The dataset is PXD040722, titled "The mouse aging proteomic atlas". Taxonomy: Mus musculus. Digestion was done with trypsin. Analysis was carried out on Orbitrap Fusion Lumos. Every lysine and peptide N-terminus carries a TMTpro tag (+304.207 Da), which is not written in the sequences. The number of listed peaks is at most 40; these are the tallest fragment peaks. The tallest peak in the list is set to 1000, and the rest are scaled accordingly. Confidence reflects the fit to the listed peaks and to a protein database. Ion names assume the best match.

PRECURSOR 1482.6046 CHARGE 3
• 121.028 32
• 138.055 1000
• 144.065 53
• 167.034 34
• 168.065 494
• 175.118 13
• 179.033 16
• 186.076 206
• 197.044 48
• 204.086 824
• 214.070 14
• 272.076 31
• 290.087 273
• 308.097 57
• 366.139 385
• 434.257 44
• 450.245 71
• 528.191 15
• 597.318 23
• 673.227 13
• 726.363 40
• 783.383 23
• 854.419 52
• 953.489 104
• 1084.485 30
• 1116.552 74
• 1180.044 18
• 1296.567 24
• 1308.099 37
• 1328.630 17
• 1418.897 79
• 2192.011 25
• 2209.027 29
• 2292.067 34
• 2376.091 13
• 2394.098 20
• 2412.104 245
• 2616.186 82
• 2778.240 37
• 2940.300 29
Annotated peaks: 175.12 y1 +R | 450.25 y3 +FQ | 434.26 b1 +E | 597.32 b2 +Y | 726.36 b3 +E | 783.38 b4 +G | 854.42 b5 +A | 953.49 b6 +V | 1116.55 b7 +Y | 1328.63 b9 +PD | 138.06 HexNAc fragment | 144.07 HexNAc fragment | 168.07 HexNAc-2H2O | 186.08 HexNAc-H2O | 204.09 HexNAc | 290.09 NeuGc-H2O | 308.10 NeuGc | 366.14 HexHexNAc | 528.19 Hex2HexNAc | 1308.10 Y2^2 | 2209.03 Y0 | 2412.10 Y1
Leading candidate: EYEGAVYPDN[Glycan:HexNAc4Hex5NeuGc2]TTDFQR [fairly confident, 90%]
PTMs: an N-glycan of composition HexNAc4Hex5NeuGc2 on N10
Error: +0.0 ppm
Share of listed intensity explained: 88%
Backbone bonds with an ion: 10 of 15
Protein: Ceruloplasmin (Cp, Q61147)
Taxon: Mus musculus
Order not shown by the fragments: P8-D9, N10-D13, F14-Q15